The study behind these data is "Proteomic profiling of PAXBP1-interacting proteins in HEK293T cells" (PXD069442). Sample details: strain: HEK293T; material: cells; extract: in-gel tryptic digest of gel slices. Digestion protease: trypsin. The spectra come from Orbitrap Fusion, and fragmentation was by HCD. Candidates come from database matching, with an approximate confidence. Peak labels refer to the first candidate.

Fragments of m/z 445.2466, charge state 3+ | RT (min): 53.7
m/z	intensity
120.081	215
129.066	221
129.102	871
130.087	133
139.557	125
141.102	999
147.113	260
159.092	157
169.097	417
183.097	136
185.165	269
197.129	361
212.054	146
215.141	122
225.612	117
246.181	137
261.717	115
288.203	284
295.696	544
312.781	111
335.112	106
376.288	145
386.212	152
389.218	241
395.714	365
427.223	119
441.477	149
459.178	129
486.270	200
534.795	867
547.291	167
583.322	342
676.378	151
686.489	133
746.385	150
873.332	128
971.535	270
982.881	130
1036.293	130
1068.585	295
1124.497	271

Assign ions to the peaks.
129.102 = y1-18; 130.087 = y1-17; 141.102 = a2; 147.113 = y1; 159.092 = W immonium; 169.097 = b2; 246.181 = y2; 389.218 = y10^3; 486.270 = y8^2; 534.795 = y9^2; 583.322 = y10^2; 746.385 = y6; 971.535 = y8; 1068.585 = y9

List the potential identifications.
1. PAPPPKENAWVK (prob. 0.99)